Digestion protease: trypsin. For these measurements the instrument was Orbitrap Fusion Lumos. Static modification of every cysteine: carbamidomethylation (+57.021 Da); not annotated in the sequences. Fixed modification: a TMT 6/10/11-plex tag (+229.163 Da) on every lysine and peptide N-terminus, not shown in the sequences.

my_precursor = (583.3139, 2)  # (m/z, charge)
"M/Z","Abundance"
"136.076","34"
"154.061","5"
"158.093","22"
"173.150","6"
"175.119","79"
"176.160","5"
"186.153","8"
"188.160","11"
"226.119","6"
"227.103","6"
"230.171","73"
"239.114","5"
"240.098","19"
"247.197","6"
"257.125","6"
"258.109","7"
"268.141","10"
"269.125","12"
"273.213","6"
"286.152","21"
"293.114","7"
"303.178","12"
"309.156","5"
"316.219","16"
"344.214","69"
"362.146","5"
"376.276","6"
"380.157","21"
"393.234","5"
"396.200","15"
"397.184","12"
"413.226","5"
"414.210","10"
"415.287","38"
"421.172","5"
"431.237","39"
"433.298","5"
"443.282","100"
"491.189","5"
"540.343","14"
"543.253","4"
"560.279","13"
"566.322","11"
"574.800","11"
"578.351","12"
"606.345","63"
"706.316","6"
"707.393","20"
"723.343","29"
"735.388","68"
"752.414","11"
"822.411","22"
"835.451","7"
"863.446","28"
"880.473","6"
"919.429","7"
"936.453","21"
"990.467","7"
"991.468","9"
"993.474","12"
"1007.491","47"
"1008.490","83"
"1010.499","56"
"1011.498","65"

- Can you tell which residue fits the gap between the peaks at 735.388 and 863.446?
  The spacing of 128.058 matches glutamine (Q), whose residue mass is 128.059.

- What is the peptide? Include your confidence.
  NVYEQQR
Posterior probability: 99%

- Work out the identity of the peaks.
  136.076 immonium Y; 158.093 y1-NH3; 175.119 y1; 230.171 tag ion; 240.098 internal EQ-H2O; 257.125 internal QQ; 258.109 internal EQ; 286.152 y2-NH3; 293.114 internal YE; 303.178 y2; 316.219 a1; 344.214 b1; 413.226 y3-H2O; 414.210 y3-NH3; 415.287 a2; 421.172 internal YEQ; 431.237 y3; 443.282 b2; 543.253 y4-NH3; 560.279 y4; 574.800 prec-NH3++; 578.351 a3; 606.345 b3; 706.316 y5-NH3; 707.393 a4; 723.343 y5; 735.388 b4; 822.411 y6; 835.451 a5; 863.446 b5